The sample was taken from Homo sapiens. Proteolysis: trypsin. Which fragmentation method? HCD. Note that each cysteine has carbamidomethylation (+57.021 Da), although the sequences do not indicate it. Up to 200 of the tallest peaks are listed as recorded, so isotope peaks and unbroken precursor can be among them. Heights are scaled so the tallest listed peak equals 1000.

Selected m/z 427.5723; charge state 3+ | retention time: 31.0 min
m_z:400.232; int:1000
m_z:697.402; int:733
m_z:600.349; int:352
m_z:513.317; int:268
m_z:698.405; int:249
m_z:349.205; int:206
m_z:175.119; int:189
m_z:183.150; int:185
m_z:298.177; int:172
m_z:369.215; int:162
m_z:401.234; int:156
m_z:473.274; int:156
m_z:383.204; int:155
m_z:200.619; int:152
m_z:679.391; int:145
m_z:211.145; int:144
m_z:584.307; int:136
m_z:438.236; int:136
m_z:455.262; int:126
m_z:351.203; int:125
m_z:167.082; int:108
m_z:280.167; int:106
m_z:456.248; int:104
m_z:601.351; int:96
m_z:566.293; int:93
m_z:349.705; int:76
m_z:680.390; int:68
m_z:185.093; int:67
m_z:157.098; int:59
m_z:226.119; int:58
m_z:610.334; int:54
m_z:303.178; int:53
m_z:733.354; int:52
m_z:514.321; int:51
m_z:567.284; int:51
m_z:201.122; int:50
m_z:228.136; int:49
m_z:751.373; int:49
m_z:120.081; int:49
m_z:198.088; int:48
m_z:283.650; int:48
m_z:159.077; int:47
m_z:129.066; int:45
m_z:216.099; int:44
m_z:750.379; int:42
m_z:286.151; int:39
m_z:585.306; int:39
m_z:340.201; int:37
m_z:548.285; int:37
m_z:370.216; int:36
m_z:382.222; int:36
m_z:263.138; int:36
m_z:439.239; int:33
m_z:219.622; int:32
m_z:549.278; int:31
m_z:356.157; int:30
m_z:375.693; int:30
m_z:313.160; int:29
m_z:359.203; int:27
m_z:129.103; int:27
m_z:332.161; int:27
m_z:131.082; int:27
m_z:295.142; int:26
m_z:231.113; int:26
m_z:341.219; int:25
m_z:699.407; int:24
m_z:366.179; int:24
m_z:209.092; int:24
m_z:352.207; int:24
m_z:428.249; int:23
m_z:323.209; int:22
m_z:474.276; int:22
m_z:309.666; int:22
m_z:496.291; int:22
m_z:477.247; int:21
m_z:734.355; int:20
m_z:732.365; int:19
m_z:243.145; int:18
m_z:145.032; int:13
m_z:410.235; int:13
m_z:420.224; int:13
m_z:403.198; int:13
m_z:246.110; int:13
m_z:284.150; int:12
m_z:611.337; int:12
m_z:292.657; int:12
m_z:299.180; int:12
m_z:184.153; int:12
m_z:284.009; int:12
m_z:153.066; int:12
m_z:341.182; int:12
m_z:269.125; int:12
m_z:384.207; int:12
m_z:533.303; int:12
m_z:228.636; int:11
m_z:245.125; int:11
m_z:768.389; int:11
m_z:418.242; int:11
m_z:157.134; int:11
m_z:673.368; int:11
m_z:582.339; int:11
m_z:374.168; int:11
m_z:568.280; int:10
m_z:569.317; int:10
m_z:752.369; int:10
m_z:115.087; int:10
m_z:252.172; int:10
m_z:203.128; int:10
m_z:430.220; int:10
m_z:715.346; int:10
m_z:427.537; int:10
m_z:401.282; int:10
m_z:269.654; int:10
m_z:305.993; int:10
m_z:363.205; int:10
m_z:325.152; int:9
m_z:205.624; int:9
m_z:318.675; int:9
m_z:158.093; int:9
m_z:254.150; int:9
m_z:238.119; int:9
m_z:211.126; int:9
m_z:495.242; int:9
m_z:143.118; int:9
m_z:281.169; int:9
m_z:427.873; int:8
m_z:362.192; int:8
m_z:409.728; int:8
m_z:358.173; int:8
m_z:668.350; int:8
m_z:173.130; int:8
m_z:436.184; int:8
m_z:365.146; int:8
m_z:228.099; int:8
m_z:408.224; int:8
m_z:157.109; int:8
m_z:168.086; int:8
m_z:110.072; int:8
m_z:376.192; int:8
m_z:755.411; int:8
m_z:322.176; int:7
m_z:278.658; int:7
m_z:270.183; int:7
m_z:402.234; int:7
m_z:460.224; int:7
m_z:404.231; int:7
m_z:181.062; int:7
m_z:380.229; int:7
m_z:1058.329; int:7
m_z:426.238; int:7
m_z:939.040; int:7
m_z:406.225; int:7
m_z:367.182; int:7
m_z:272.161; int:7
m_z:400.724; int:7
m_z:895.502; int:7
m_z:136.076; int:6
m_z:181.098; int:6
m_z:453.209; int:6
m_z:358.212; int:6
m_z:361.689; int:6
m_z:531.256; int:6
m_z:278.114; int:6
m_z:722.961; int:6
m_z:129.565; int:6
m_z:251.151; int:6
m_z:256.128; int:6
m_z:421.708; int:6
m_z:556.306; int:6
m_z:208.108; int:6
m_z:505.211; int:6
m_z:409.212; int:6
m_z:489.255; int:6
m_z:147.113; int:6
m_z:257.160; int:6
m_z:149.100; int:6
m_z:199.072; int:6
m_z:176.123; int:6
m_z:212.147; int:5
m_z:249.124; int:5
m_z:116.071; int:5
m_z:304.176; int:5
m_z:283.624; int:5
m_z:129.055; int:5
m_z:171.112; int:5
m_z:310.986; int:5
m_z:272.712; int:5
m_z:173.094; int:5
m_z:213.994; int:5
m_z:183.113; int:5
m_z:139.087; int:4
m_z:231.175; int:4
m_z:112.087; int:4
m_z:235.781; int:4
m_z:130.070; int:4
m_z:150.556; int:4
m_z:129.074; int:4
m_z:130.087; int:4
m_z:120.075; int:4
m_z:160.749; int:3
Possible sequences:
#1 PLSASQPSLPQR (0.99)
Molecular formula: C55H93N17O18
Calculated mass: 1279.6884 Da
Intensity explained: 77%
Order not fixed by the main ion series: P1-L2
Ions assigned: R-NH3 immonium = 112.09 | internal SA-CO = 131.08 | internal PS-CO = 157.10 | y(1)-H2O = 157.11 | y(1)-NH3 = 158.09 | internal SA = 159.08 | internal PS-H2O = 167.08 | internal PS-H2O isotope = 168.09 | internal LS-CO = 173.13 | y(1) = 175.12 | y(1) isotope = 176.12 | internal LS-H2O = 183.11 | a(2) = 183.15 | a(2) isotope = 184.15 | internal PS = 185.09 | internal SQ-H2O = 198.09 | y(3)++ = 200.62 | internal LS = 201.12 | b(2) = 211.15 | b(2) isotope = 212.15 | internal SQ = 216.10 | internal QP = 226.12 | internal SAS-H2O = 228.10 | internal SAS = 246.11 | internal LSA-H2O = 254.15 | y(4)++ = 257.16 | a(3) = 270.18 | internal LSA = 272.16 | b(3)-H2O = 280.17 | b(3)-H2O isotope = 281.17 | y(2)-NH3 = 286.15 | b(3) = 298.18 | b(3) isotope = 299.18 | y(2) = 303.18 | y(6)-H2O++ = 340.20 | a(4) = 341.22 | y(6)++ = 349.21 | y(6)++ isotope = 349.71 | b(4)-H2O = 351.20 | b(4)-H2O isotope = 352.21 | b(4) = 369.22 | b(4) isotope = 370.22 | internal SASQ = 374.17 | y(3)-H2O = 382.22 | y(3)-NH3 = 383.20 | y(3)-NH3 isotope = 384.21 | y(3) = 400.23 | y(3) isotope = 401.23 | y(3) 2nd isotope = 402.23 | y(7)-H2O++ = 404.23 | internal QPSL = 426.24 | a(5) = 428.25 | b(5)-H2O = 438.24 | b(5)-H2O isotope = 439.24 | b(5) = 456.25 | y(4)-NH3 = 496.29 | y(4) = 513.32 | y(4) isotope = 514.32 | b(6)-H2O = 566.29 | b(6)-NH3 = 567.28 | y(5)-H2O = 582.34 | b(6) = 584.31 | b(6) isotope = 585.31 | y(5) = 600.35 | y(5) isotope = 601.35 | y(6)-H2O = 679.39 | y(6)-H2O isotope = 680.39 | y(6) = 697.40 | y(6) isotope = 698.41 | y(6) 2nd isotope = 699.41 | b(8)-H2O = 750.38 | b(8) = 768.39